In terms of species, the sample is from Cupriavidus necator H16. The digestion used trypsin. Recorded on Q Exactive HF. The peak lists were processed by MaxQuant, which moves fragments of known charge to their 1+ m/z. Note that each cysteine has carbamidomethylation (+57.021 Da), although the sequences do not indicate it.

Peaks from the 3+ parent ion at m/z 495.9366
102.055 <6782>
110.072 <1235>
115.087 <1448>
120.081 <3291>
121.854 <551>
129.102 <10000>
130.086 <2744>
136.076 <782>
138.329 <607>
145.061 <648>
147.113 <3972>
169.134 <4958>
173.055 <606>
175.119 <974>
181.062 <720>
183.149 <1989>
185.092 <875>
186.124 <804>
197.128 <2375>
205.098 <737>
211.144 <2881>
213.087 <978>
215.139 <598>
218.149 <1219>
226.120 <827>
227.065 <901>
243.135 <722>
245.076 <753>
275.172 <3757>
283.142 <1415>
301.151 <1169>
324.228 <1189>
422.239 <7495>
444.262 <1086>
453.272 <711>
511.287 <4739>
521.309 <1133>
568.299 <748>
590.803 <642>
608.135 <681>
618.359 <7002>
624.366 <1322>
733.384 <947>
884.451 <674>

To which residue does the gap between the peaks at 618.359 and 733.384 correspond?
Observed 115.025, residue mass 115.027, matched to aspartate (D).

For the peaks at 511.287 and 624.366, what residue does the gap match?
The gap comes to 113.079. The residue that fits is leucine or isoleucine (L/I), residue mass 113.084.

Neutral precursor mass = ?
1484.788 Da, i.e. (m/z − 1.00728) × 3.

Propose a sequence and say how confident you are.
- N[Deamidated]GKPLLEDPVFGAK (98%)

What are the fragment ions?
129.102 [y1-H2O]; 422.239 [y4]; 618.359 [y6]; 102.055 [Imm-E]; 169.134 [internal PV-CO]; 511.287 [b5]; 147.113 [y1]; 275.172 [y3]; 120.081 [Imm-F]; 211.144 [internal PL]; 130.086 [y1-NH3]; 197.128 [internal PV]; 183.149 [internal PL-CO]; 283.142 [b3-H2O]; 624.366 [b6]; 218.149 [y2]; 324.228 [internal PLL]; 301.151 [b3]; 521.309 [y5]; 213.087 [internal DP]; 733.384 [y7]; 227.065 [internal ED-H2O]; 185.092 [internal DP-CO]; 186.124 [internal GK]; 245.076 [internal ED]; 568.299 [internal PLLED]; 205.098 [internal FG]; 243.135 [internal LE]; 453.272 [internal PLLE]; 145.061 [a2]; 173.055 [b2]; 215.139 [internal LE-CO]

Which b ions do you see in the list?
b2, b3, b5 and b6.

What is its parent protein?
Acyl-CoA dehydrogenase (H16_A1067, Q0KCR3), residues 273 to 286.